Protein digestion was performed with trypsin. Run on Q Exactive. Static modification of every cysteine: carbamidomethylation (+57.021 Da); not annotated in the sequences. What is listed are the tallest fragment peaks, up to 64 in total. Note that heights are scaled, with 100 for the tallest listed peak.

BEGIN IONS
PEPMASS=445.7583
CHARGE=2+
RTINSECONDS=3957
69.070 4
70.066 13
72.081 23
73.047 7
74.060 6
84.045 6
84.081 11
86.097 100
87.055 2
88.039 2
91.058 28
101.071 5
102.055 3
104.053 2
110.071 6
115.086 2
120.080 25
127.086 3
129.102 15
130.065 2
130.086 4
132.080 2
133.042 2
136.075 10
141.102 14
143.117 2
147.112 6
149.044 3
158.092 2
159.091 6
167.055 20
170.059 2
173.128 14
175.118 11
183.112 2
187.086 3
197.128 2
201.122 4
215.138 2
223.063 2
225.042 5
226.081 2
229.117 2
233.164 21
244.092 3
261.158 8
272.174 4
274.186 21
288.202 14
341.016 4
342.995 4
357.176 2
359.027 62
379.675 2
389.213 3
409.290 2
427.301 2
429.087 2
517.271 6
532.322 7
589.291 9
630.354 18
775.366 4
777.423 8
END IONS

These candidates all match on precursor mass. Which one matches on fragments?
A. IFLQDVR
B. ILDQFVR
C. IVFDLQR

Answer: A

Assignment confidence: almost certain, 99%
Peaks accounted for: 175.118 -> y1 +R; 274.186 -> y2 +V; 389.213 -> y3 +D; 517.271 -> y4 +Q; 630.354 -> y5 +L; 777.423 -> y6 +F; 261.158 -> b2 +IF; 158.092 -> y1-NH3; 233.164 -> a2; 244.092 -> int(QD); 357.176 -> int(LQD); 72.081 -> imm. V; 84.045 -> imm. Q-NH3; 86.097 -> imm. L/I; 88.039 -> imm. D; 101.071 -> imm. Q; 120.080 -> imm. F